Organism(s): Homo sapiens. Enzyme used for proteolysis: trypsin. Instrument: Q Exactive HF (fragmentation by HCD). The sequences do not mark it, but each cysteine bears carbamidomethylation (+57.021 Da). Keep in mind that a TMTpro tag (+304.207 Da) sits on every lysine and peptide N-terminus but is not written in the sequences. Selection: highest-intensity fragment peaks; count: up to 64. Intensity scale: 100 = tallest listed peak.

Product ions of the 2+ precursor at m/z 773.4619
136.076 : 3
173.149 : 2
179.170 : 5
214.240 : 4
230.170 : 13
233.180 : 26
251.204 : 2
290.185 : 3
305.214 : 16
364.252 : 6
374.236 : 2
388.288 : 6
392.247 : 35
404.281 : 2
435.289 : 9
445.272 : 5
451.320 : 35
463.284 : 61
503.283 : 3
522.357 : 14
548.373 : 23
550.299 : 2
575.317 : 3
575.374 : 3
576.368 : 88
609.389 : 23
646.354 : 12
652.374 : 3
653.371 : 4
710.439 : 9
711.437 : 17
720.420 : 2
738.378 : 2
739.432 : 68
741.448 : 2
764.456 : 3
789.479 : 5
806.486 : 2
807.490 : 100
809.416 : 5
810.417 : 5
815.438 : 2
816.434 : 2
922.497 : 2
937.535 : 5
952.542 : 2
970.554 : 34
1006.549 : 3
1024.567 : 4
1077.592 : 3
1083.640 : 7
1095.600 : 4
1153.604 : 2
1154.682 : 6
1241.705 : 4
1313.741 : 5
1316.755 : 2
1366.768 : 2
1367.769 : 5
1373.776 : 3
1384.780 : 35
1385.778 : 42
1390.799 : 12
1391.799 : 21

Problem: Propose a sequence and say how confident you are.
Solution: SAIYPTSAK (confident, 99%)

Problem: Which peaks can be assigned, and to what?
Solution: 451.320: y1; 522.357: y2; 609.389: y3; 710.439: y4; 807.490: y5; 970.554: y6; 1083.640: y7; 1154.682: y8; 392.247: b1; 463.284: b2; 576.368: b3; 739.432: b4; 937.535: b6; 1024.567: b7; 1095.600: b8; 789.479: y5-H2O; 952.542: y6-H2O; 445.272: b2-H2O; 1006.549: b7-H2O; 1077.592: b8-H2O; 364.252: a1; 435.289: a2; 548.373: a3; 711.437: a4; 764.456: p-H2O++; 136.076: imm Y; 305.214: tag ion